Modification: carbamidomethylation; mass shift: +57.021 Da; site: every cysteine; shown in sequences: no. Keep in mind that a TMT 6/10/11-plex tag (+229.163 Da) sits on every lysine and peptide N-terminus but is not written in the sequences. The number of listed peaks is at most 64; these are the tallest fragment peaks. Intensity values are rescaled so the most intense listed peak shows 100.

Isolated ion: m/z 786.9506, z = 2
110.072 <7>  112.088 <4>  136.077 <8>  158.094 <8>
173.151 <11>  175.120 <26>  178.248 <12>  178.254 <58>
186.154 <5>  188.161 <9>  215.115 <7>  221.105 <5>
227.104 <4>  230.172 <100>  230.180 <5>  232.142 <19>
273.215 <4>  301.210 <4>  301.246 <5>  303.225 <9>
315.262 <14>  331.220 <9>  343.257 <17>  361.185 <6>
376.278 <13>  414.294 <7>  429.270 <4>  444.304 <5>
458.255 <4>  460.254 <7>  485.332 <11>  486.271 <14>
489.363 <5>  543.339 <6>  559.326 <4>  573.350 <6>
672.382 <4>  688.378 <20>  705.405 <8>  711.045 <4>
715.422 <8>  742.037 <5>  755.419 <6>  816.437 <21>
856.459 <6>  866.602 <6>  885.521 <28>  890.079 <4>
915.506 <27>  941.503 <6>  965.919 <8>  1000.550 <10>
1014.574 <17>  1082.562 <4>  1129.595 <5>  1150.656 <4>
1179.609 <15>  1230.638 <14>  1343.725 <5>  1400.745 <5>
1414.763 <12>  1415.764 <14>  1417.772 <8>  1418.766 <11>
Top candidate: LTEDQVVVVEGR
Certainty: 99%
Competing matches: -
Mods: only the fixed ones
Formula: C65[13C]4H118N17[15N]O23
Error: +9.2 ppm
Share of listed intensity explained: 50%
Bond coverage: 11 of 11
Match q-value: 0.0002
Protein: DNA polymerase III subunit alpha (Dhaf_2410, B8FTK4)
Organism: Desulfitobacterium hafniense
Observed mass: 1571.887 Da
Annotation:
R-NH3 immonium 112.088
y1-NH3 158.094
y1 175.120
y2-NH3 215.115
tag ion 230.172
y2 232.142
a1 315.262
b1 343.257
y3 361.185
b2 444.304
y4 460.254
y5 559.326
b3 573.350
b4 688.378
b5 816.437
y8 885.521
b6 915.506
y9 1000.550
b7 1014.574
y10 1129.595
y11 1230.638

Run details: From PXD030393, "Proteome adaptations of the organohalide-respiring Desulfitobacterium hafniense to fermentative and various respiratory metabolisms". The sample derives from Desulfitobacterium hafniense DCB-2. Sample details: strain: DCB-2; material: cells; extract: OFF-Gel peptide fraction; fraction: 01. Peptides were produced with trypsin as the protease. Mass spectrometer Orbitrap Fusion Lumos, fragmentation HCD.